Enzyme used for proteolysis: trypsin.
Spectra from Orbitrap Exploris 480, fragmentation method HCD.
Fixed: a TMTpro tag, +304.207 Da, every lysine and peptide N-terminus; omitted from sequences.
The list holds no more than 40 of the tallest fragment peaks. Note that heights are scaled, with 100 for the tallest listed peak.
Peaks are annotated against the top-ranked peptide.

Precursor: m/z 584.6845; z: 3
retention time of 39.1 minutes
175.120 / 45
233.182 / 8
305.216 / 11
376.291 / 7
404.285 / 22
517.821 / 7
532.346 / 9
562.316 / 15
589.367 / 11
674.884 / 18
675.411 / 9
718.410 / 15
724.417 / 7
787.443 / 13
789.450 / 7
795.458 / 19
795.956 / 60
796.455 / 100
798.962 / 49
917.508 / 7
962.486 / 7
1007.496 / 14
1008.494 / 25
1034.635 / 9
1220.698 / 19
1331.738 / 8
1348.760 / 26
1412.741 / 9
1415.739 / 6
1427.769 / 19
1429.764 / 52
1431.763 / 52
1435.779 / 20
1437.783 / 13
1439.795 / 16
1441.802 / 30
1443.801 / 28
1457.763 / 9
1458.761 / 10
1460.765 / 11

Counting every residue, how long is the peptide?
10 residues long.

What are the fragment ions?
175.120 y1 +R
1034.635 y6
517.821 y6++
1220.698 y8 +GE
1348.760 y9 +Q
674.884 y9++
404.285 b1 +V
532.346 b2 +Q
589.367 b3 +G
718.410 b4 +E
789.450 b5 +A
917.508 b6 +Q
675.411 b7++ +K
1331.738 y9-NH3
376.291 a1
305.216 cleaved tag

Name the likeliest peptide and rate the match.
  VQGEAQKVER: 99%

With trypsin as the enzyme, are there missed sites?
Yes; the enzyme missed 1, after K7.